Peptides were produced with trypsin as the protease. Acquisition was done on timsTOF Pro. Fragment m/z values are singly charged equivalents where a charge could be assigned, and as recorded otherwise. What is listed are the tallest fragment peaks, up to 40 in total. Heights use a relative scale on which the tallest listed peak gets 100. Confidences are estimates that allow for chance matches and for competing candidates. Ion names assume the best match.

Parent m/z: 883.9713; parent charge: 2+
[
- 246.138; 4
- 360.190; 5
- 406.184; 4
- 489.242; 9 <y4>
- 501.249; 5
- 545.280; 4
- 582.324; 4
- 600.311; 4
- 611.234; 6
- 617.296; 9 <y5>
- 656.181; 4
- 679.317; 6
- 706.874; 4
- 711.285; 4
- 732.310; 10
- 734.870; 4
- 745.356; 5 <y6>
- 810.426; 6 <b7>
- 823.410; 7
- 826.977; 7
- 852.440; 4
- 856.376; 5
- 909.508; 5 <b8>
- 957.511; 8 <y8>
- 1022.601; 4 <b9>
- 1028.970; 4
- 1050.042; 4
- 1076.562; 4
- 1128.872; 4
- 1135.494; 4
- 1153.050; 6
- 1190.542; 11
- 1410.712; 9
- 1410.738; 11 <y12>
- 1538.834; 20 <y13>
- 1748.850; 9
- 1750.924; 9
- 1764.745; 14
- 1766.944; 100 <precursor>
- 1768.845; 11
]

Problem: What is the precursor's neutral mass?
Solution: By the relation M = (m/z − 1.00728) × 2, M is 1765.928 Da.

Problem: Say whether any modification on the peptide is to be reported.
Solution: No, nothing to report.

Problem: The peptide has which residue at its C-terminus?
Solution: The residue is arginine (R).

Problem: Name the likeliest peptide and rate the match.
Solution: DLKPENIVLQQGEQR
Reliability: very strong, 99%

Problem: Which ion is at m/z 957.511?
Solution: The peak at m/z 957.511 is assigned to y8, which represents the last 8 residues (VLQQGEQR), charge 1+.